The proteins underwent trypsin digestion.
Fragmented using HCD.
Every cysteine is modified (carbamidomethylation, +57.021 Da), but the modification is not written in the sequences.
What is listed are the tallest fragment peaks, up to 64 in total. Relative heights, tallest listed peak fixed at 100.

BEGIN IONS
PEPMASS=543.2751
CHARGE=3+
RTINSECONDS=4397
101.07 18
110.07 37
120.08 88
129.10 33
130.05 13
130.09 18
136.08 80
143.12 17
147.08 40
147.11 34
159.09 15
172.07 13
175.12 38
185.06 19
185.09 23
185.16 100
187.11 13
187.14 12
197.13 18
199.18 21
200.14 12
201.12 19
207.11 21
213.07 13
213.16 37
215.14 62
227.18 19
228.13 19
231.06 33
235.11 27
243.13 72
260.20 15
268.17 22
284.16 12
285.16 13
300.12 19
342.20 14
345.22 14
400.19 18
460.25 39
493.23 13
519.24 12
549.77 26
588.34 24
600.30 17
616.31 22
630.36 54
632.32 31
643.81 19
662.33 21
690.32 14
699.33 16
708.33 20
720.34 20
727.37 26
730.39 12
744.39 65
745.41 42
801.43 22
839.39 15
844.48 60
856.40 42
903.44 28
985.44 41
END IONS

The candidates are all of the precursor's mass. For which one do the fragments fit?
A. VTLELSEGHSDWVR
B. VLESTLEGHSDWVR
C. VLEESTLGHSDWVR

B
Series b and y, matched ions: 7 for A, 12 for B and 8 for C.

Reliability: 99%
Assigned peaks: 175.12 is y1; 662.33 is y5; 400.19 is y6^2+; 856.40 is y7; 985.44 is y8; 493.23 is y8^2+; 549.77 is y9^2+; 600.30 is y10^2+; 643.81 is y11^2+; 708.33 is y12^2+; 213.16 is b2; 342.20 is b3; 839.39 is y7-NH3; 699.33 is y12-H2O^2+; 185.16 is a2; 110.07 is Imm-H; 159.09 is Imm-W